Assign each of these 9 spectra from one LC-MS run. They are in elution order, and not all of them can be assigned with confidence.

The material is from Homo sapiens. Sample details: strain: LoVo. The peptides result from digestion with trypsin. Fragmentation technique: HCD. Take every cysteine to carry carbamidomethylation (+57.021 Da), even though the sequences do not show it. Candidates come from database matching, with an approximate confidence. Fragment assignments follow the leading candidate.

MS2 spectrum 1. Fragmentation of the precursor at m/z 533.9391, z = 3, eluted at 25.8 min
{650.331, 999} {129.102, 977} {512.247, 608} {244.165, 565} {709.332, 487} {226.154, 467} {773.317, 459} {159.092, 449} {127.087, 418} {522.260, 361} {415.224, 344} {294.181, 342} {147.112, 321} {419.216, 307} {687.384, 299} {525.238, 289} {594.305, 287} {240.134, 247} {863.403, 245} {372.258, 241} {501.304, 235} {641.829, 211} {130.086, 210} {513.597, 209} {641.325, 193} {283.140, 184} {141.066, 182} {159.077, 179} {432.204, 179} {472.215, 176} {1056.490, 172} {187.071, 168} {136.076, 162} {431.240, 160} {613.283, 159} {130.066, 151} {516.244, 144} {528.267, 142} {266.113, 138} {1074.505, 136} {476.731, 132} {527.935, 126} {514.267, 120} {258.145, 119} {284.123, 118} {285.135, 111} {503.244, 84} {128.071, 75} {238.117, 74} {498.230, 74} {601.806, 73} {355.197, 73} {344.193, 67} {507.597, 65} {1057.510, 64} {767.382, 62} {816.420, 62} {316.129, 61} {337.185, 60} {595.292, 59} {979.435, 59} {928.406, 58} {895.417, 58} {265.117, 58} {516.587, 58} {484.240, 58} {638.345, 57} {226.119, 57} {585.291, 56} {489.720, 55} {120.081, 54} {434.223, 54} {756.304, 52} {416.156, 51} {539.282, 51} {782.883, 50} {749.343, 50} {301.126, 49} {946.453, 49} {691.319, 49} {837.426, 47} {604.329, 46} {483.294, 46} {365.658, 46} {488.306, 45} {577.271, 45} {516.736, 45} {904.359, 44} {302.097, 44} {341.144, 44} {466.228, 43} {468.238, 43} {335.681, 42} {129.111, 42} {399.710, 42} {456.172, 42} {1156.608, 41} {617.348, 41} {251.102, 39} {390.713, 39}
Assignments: y1-H2O (129.10), y1-NH3 (130.09), y1 (147.11), imm. W (159.09), y2-H2O (226.15), y2 (244.17), b2-H2O (283.14), b2-NH3 (284.12), y5-NH3 2+ (335.68), PKE-H2O internal (337.19), y5 2+ (344.19), PKE internal (355.20), y3 (372.26), y6-H2O 2+ (399.71), y4-H2O (483.29), PKEE internal (484.24), y4 (501.30), parent-H2O 3+ (527.94), parent-NH3 3+ (528.27), y9 2+ (601.81), PKEEE internal (613.28), y10-H2O 2+ (641.33), y10-H2O 2+ 13C (641.83), y10 2+ (650.33), y5 (687.38), y6 (816.42), b7-H2O (895.42), y8-H2O (1056.49), y8 (1074.51)
Proposed peptide: [+43.0058]-EKPKEEEWEKPK
ID confidence: 99%
Mods: carbamylation on the N-terminus | Protein match: Serrate RNA effector molecule homolog (SRRT, Q9BXP5) | Precursor neutral mass: 1598.795 Da

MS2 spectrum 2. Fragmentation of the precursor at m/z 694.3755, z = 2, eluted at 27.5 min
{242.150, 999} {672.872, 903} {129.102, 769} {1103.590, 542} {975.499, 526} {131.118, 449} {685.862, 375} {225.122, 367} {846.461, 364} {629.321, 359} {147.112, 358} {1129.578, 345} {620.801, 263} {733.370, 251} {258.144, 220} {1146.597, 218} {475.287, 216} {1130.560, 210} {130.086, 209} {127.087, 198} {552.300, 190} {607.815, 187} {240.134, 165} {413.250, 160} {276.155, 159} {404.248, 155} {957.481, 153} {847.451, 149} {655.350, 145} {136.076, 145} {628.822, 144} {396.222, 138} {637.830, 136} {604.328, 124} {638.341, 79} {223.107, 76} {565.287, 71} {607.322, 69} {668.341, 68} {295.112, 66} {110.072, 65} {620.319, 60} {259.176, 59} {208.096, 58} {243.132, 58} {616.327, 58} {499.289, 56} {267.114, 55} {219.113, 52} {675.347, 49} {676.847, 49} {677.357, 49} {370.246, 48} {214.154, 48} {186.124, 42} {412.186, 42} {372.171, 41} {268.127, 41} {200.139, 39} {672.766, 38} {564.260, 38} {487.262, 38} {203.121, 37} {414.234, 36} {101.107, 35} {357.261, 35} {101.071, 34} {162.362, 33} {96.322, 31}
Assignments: imm. Q (101.07), imm. K (101.11), a1 (129.10), y1-NH3 (130.09), y1 (147.11), AK internal (200.14), EL-H2O internal (225.12), EL internal (243.13), y2-H2O (258.14), b2-NH3 (268.13), y2 (276.16), b3-NH3 (396.22), y3 (404.25), b3 (413.25), y4 (475.29), QKEL internal (499.29), y9 2+ (552.30), y5 (604.33), y10-H2O 2+ (607.32), y10-NH3 2+ (607.82), y10 2+ (616.33), parent-NH3 2+ (685.86), y6 (733.37), y7 (846.46), y8-H2O (957.48), y8 (975.50), y9 (1103.59)
Proposed peptide: [+43.0058]-IQKELEEAKEK
ID confidence: 98%
Mods: carbamylation on the N-terminus | Protein match: Nuclear cap-binding protein subunit 1 (NCBP1, Q09161) | Precursor neutral mass: 1386.736 Da

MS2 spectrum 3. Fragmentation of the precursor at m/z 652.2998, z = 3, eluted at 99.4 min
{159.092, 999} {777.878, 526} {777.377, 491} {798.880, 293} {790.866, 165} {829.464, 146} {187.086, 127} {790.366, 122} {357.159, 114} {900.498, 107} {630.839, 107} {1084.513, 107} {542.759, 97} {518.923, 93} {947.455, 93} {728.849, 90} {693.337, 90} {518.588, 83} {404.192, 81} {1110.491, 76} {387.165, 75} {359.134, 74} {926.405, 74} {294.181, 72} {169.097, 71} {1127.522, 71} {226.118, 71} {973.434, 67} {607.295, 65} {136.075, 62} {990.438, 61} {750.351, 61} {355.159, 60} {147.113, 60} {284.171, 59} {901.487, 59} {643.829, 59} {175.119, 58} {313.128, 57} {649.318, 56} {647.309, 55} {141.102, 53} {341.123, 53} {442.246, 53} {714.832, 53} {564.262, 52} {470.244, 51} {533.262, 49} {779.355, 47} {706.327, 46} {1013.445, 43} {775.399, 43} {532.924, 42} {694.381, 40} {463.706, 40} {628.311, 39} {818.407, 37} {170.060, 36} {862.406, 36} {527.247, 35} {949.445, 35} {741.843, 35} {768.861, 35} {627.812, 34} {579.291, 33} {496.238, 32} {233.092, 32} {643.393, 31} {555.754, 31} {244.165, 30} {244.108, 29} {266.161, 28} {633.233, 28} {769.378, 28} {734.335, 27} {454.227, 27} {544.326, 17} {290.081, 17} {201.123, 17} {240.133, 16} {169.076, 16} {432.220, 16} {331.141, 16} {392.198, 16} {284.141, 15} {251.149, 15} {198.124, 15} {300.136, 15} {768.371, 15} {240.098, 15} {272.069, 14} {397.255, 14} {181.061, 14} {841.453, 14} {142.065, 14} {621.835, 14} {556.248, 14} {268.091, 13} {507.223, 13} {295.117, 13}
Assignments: imm. W (159.09), y1 (175.12), PAM internal (300.14), PAMG internal (357.16), y3 (432.22), PAMGI internal (470.24), y14 3+ (518.59), y14 3+ 13C (518.92), y9 2+ (542.76), y11 2+ (627.81), y11 2+ 13C (628.31), y5 (647.31), y12 2+ (693.34), y13 2+ (728.85), y14-H2O 2+ (768.37), y14-NH3 2+ (768.86), y6 (775.40), y14 2+ (777.38), y14 2+ 13C (777.88), y8 (947.46), y9 (1084.51)
Proposed peptide: [+43.0058]-DGWPAMGIHGDKSQQER
ID confidence: 99%
Mods: carbamylation on the N-terminus | Protein match: Probable ATP-dependent RNA helicase DDX5 (DDX5, P17844) | Precursor neutral mass: 1953.878 Da

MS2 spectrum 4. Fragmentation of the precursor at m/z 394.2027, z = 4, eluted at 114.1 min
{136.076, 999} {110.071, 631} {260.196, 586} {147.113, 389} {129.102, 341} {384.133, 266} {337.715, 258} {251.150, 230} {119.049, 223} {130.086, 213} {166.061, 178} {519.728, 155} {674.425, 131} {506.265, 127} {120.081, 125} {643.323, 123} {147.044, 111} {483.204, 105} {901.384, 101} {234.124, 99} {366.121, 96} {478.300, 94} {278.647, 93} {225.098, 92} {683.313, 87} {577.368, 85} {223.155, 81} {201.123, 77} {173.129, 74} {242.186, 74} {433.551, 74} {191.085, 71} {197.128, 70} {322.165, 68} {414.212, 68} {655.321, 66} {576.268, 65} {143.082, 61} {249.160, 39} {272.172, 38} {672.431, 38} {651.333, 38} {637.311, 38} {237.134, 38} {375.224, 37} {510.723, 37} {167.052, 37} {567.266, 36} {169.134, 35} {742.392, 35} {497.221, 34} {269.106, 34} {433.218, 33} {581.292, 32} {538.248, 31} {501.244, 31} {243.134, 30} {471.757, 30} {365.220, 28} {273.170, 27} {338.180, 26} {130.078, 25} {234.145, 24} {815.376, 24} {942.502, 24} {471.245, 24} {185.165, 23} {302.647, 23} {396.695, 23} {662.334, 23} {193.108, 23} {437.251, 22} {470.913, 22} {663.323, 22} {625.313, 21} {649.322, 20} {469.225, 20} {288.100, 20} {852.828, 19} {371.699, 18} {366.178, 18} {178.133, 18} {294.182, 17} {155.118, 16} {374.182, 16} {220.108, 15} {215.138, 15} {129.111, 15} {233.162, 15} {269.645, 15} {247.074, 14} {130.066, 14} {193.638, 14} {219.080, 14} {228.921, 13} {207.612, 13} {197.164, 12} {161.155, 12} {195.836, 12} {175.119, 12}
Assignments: imm. H (110.07), y1-H2O (129.10), y1-NH3 (130.09), imm. Y (136.08), y1 (147.11), SL-CO internal (173.13), SM-CO internal (191.09), SL internal (201.12), b3 2+ (207.61), SM internal (219.08), IH-CO internal (223.16), HS internal (225.10), VH internal (237.13), y2-H2O (242.19), MD internal (247.07), a2 (249.16), IH internal (251.15), y2 (260.20), HM internal (269.11), y5 2+ (322.17), IHS internal (338.18), y6 2+ (371.70), y3 (375.22), HMD internal (384.13), b3 (414.21), y11 3+ (433.22), SLVH internal (437.25), IHSM internal (469.23), y12 3+ (470.91), y12 3+ 13C (471.25), y8 2+ (471.76), VHMD internal (483.20), HMDI internal (497.22), b4 (501.24), y4 (506.27), y5-H2O (625.31), y5 (643.32), y11 2+ (649.32), y6 (742.39), y8 (942.50)
Proposed peptide: YIHSMSLVHMDIK
ID confidence: 99%
Mods: none | Protein match: Wee1-like protein kinase (WEE1, P30291) | Precursor neutral mass: 1572.782 Da

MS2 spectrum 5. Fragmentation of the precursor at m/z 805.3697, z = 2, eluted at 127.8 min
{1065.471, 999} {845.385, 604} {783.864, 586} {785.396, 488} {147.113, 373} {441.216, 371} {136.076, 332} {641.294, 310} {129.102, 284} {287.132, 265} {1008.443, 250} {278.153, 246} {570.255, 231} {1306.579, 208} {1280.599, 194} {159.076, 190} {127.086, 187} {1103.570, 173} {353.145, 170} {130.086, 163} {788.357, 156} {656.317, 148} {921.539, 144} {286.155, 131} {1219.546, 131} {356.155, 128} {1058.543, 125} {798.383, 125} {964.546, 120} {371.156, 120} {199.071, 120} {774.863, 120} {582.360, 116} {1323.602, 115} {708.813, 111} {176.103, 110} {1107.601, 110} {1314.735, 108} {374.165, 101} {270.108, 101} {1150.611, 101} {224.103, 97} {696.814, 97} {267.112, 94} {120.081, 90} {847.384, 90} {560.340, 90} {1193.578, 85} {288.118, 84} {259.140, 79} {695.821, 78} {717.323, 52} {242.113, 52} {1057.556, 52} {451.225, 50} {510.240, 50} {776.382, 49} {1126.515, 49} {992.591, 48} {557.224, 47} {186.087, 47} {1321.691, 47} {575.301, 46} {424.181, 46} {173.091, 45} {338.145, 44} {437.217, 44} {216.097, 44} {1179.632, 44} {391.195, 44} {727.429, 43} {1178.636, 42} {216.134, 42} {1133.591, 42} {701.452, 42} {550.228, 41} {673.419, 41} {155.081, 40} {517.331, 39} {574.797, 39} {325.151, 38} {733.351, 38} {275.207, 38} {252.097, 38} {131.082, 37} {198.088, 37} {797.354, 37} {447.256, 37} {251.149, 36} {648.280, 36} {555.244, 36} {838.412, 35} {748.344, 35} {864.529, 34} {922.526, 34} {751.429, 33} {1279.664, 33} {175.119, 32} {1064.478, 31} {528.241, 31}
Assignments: imm. F (120.08), y1-H2O (129.10), y1-NH3 (130.09), a2 (131.08), imm. Y (136.08), y1 (147.11), b2 (159.08), GQ internal (186.09), QS-H2O internal (198.09), QS internal (216.10), a3 (259.14), b3-NH3 (270.11), y2 (278.15), b3 (287.13), b4-H2O (356.16), b4 (374.17), y3 (441.22), b5-NH3 (528.24), y4 (570.26), y5 (641.29), y12-H2O 2+ (717.32), y6 (788.36), y7 (845.39), y8 (1008.44), y9 (1065.47), y10-NH3 (1219.55), y11-NH3 (1306.58), y11 (1323.60)
Proposed peptide: TGQSK[+43.0058]GYGFAEYMK
ID confidence: 99%
Mods: carbamylation on K5 | Protein match: Ribonucleoprotein PTB-binding 1 (RAVER1, Q8IY67) | Precursor neutral mass: 1608.725 Da

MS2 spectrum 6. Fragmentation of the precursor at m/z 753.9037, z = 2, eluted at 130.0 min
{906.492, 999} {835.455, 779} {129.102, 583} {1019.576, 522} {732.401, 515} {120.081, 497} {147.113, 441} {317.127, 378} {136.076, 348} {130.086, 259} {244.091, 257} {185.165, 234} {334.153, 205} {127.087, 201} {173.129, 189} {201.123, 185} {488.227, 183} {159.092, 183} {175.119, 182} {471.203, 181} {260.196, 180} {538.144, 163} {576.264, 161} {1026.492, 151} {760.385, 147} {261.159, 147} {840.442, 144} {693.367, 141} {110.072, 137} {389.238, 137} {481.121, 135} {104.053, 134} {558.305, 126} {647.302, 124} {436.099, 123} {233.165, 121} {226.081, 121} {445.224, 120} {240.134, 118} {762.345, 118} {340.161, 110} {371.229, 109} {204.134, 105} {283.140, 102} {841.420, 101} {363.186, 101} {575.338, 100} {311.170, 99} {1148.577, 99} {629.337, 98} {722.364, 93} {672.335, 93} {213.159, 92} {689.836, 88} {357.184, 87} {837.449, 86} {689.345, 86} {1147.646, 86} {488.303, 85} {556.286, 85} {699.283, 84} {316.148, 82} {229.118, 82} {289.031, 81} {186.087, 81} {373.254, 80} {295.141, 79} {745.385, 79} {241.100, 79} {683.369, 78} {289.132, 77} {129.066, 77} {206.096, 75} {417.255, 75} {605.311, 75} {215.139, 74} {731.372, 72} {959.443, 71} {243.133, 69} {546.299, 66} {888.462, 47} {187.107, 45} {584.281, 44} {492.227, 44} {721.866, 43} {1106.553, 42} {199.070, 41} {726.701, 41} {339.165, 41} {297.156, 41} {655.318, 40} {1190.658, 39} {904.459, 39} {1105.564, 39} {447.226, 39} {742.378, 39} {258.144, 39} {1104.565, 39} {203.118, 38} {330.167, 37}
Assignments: imm. M (104.05), y1-H2O (129.10), y1-NH3 (130.09), imm. Y (136.08), y1 (147.11), y2 (260.20), a3 (289.13), SVE internal (316.15), b3 (317.13), GQK[+43.0058] internal (357.18), y3-H2O (371.23), y3 (389.24), PYSV internal (447.23), b4-NH3 (471.20), b4 (488.23), y4 (488.30), y5-NH3 (558.31), y5 (575.34), PYSVE internal (576.26), b5-NH3 (584.28), b6-NH3 (655.32), b12-NH3 2+ (672.34), PYSVEI internal (689.35), parent-NH3 2+ (745.39), y7 (835.46), y8 (906.49), y9 (1019.58)
Proposed peptide: MGQK[+43.0058]IAPYSVEIK
ID confidence: 55%
Runners-up: [+43.0058]-MGQKIAPYSVEIK (prob. 40%)
The peaks do not settle the modification site.
Protein match: DNA-dependent protein kinase catalytic subunit (PRKDC, P78527) | Precursor neutral mass: 1505.793 Da

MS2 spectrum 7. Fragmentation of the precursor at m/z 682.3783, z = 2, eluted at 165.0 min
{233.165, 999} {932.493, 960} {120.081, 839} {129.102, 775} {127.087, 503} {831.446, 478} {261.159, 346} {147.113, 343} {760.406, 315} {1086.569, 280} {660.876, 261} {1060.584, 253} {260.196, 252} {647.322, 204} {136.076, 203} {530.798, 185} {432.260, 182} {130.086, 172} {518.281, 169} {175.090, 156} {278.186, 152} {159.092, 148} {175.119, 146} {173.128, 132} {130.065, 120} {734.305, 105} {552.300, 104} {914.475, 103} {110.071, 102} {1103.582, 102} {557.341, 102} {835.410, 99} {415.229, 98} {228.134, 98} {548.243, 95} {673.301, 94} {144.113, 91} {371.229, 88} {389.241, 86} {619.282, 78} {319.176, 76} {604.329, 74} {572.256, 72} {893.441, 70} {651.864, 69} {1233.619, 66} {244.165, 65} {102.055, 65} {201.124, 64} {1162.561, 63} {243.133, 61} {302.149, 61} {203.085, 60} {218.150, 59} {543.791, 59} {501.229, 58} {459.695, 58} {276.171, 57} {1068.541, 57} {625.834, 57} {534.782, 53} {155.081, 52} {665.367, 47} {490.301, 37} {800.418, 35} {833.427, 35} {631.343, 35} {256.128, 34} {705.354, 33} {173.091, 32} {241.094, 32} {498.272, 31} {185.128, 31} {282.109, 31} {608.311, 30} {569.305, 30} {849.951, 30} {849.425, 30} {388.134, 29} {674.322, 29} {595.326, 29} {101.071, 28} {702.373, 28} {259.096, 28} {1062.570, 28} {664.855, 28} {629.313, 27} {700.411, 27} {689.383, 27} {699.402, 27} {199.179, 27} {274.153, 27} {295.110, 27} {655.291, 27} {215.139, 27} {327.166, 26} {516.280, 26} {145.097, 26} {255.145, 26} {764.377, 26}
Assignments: imm. E (102.06), imm. F (120.08), a1 (129.10), y1-NH3 (130.09), TA-CO internal (145.10), y1 (147.11), TA-H2O internal (155.08), TA internal (173.09), AL internal (185.13), LE-CO internal (215.14), LE internal (243.13), y2 (260.20), a2 (276.17), y3-H2O (371.23), EEE internal (388.13), y3 (389.24), b3-NH3 (415.23), b3 (432.26), b4-NH3 (516.28), y4 (518.28), y9 2+ (530.80), y10-H2O 2+ (595.33), y10 2+ (604.33), y5-H2O (629.31), y5 (647.32), y6 (760.41), y7 (831.45), y8-H2O (914.48), y8 (932.49), y9 (1060.58)
Proposed peptide: [+43.0058]-LFKTALEEEIK
ID confidence: 90%
Runners-up: LFK[+43.0058]TALEEEIK (prob. 10%)
The peaks do not settle the modification site.
Mods: carbamylation on the N-terminus | Protein match: Ras GTPase-activating-like protein IQGAP2 (IQGAP2, Q13576) | Precursor neutral mass: 1362.742 Da

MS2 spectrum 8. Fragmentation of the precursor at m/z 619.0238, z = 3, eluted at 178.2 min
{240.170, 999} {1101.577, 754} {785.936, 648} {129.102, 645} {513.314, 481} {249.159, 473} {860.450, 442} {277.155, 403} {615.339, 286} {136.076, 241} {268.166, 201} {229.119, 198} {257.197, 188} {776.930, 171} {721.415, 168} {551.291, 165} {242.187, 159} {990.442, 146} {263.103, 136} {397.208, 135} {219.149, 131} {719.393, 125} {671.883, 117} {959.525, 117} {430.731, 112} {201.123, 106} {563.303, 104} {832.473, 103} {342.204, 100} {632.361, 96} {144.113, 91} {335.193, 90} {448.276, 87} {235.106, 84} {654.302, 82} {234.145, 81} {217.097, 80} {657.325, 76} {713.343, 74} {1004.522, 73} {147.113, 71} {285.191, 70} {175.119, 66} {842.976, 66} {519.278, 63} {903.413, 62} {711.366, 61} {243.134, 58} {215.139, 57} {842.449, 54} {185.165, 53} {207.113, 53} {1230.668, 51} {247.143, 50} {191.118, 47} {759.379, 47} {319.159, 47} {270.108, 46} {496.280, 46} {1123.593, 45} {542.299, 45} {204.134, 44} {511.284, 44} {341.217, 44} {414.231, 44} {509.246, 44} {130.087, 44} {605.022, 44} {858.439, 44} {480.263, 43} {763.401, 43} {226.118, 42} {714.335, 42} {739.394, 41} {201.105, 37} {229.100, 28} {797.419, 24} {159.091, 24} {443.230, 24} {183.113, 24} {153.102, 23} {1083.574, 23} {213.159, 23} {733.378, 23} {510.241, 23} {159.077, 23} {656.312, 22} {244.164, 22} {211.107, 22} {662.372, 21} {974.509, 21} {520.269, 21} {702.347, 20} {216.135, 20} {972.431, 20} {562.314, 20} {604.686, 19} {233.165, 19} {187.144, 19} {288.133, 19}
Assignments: y1-H2O (129.10), y1-NH3 (130.09), a1 (144.11), y1 (147.11), y2-H2O (216.14), y2 (234.15), a2 (257.20), b2-NH3 (268.17), PGD internal (270.11), b2 (285.19), y3 (335.19), IEV internal (342.20), b3-NH3 (397.21), b3 (414.23), y4 (448.28), b4-NH3 (496.28), y11 2+ (551.29), y5 (563.30), y12 2+ (615.34), y6 (662.37), y13 2+ (671.88), y7 (719.39), y14 2+ (721.42), y15-H2O 2+ (776.93), y15 2+ (785.94), y8 (832.47), y10 (1004.52), y11-H2O (1083.57), y11 (1101.58)
Proposed peptide: [+43.0058]-KIEVIKPGDLGVDLTSK
ID confidence: 98%
Mods: carbamylation on the N-terminus | Protein match: Electron transfer flavoprotein subunit beta (ETFB, P38117) | Precursor neutral mass: 1854.050 Da

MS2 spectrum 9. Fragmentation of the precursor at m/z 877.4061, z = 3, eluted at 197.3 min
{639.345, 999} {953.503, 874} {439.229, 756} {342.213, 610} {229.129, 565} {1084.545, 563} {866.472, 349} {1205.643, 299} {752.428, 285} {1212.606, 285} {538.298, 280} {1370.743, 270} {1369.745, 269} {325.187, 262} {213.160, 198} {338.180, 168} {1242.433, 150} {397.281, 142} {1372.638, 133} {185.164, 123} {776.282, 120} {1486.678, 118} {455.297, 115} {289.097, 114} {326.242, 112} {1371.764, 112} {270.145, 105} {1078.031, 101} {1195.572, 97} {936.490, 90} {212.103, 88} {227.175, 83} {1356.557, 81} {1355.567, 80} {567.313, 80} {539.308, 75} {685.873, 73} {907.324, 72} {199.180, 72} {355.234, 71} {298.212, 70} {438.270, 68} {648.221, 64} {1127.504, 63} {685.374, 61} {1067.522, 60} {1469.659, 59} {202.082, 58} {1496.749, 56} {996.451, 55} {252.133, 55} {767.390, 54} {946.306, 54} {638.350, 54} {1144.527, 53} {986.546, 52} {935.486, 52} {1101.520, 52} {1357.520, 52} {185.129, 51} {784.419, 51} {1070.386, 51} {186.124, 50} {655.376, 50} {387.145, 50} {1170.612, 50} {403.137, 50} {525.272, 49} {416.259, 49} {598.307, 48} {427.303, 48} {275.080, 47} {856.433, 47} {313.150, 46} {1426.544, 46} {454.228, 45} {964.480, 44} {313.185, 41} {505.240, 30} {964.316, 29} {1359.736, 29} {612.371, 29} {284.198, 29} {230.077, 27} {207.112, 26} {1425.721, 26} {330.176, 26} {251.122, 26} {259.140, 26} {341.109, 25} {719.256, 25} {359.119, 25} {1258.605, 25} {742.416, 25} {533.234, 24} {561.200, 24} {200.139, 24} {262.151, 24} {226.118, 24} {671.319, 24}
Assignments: LI-CO internal (199.18), SN internal (202.08), b2-NH3 (212.10), LI internal (227.18), b2 (229.13), DN internal (230.08), NC internal (275.08), CQ internal (289.10), b3-NH3 (325.19), y2 (338.18), EDN-H2O internal (341.11), b3 (342.21), EDN internal (359.12), NCQ internal (403.14), a4 (427.30), b4-NH3 (438.27), y3 (439.23), b4 (455.30), y4 (538.30), b5-NH3 (567.31), b6-NH3 (638.35), y5 (639.35), b6 (655.38), y6 (752.43), b7-NH3 (767.39), b7 (784.42), y7 (866.47), y8-H2O (935.49), y8 (953.50), y9-NH3 (1067.52), y9 (1084.55), b10-NH3 (1127.50), b10 (1144.53), y10-NH3 (1195.57), y10 (1212.61), y11 (1372.64), y12-NH3 (1469.66), y12 (1486.68)
Proposed peptide: [+43.0058]-GKLIEAEDNMNCQMSNITVTYR
ID confidence: 99%
Mods: carbamylation on the N-terminus | Protein match: Small nuclear ribonucleoprotein Sm D3 (SNRPD3, P62318) | Precursor neutral mass: 2629.196 Da